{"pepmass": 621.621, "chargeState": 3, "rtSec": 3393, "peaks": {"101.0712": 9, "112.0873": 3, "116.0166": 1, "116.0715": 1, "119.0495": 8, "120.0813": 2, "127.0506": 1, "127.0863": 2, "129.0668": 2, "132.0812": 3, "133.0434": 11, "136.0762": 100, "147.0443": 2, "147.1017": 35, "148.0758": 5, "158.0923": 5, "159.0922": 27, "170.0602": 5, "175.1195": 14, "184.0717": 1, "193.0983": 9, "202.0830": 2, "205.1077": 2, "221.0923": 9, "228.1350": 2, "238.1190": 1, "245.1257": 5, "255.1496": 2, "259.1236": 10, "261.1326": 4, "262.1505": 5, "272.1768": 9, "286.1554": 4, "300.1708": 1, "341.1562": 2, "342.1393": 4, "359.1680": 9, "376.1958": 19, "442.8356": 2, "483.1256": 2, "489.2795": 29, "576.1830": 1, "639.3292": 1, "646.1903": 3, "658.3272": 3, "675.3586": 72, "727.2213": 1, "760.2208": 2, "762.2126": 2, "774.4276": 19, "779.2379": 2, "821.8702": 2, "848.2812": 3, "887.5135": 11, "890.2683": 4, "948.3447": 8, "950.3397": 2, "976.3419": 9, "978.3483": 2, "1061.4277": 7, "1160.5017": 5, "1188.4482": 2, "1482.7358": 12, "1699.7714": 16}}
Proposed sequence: YGC(cam)GADTTQLVWINSR + a sodium ion in place of a proton (+21.982 Da) (site open), probability 90%
Explained peaks:
  101.0712 imm(Q)
  112.0873 imm(R-NH3)
  129.0668 internal GA
  133.0434 imm(C(cam))
  136.0762 imm(Y)
  158.0923 y1-NH3
  159.0922 imm(W)
  175.1195 y1
  184.0717 internal NS-H2O
  193.0983 a2
  202.0830 internal NS
  221.0923 b2
  228.1350 internal IN
  245.1257 y2-NH3
  262.1505 y2
  272.1768 internal WI-CO
  286.1554 internal VW
  300.1708 internal WI
  359.1680 y3-NH3
  376.1958 y3
  489.2795 y4
  646.1903 b6
  658.3272 y5-NH3
  675.3586 y5
  774.4276 y6
  848.2812 b8
  887.5135 y7
  948.3447 a9
  976.3419 b9
  1482.7358 y13
  1699.7714 y15

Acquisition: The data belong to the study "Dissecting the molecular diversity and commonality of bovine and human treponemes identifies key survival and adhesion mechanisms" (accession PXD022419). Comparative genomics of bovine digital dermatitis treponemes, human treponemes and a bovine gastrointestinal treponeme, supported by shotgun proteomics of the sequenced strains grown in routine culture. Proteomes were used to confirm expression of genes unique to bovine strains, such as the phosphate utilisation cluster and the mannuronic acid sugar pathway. Sample conditions: material: cell pellet. Protein cleavage by trypsin. The instrument used was Q Exactive.